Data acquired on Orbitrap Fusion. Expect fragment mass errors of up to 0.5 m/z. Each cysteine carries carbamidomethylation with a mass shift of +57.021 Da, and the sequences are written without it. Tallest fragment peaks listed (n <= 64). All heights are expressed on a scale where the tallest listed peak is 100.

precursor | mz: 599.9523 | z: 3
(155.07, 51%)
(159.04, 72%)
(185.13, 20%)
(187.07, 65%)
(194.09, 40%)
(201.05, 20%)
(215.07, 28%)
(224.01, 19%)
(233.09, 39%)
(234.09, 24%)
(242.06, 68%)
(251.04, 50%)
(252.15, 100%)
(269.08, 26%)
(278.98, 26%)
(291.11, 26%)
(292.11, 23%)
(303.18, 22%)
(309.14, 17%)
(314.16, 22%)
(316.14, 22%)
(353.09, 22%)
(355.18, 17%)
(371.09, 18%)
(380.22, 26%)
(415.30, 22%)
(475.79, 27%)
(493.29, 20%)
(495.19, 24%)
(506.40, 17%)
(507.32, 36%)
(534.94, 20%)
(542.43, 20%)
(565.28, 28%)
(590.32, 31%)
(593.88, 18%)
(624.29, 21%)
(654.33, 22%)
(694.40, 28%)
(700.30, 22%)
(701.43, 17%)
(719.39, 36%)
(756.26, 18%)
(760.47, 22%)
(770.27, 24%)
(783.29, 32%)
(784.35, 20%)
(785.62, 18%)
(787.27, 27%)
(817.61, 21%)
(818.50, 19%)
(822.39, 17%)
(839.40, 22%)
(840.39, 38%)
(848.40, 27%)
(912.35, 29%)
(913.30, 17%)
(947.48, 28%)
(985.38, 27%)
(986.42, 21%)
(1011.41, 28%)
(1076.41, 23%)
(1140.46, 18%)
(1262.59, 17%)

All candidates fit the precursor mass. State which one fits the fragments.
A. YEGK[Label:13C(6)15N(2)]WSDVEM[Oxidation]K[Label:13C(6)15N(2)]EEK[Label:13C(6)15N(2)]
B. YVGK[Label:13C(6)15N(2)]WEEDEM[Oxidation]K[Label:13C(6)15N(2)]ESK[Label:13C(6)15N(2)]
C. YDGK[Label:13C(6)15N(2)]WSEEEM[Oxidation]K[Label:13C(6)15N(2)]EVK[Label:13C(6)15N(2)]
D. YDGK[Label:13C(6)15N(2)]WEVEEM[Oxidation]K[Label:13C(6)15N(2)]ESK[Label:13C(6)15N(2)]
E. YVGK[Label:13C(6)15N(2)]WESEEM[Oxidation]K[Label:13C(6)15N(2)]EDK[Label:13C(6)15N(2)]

Best fit: D
Matched b and y fragment ions: 4 for A, 8 for B, 6 for C, 15 for D and 5 for E.

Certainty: near certain
Ions assigned: 155.07: y1 | 159.04: W immonium | 242.06: y2 | 251.04: a2 | 278.98: b2 | 353.09: y3-H2O | 371.09: y3 | 506.40: y8²⁺ | 507.32: y4 | 593.88: prec-H2O³⁺ | 654.33: y5 | 760.47: y12²⁺ | 783.29: y6 | 784.35: y6 M+1 | 787.27: b6 | 822.39: b13²⁺ | 912.35: y7 | 913.30: y7 M+1 | 1011.41: y8 | 1140.46: y9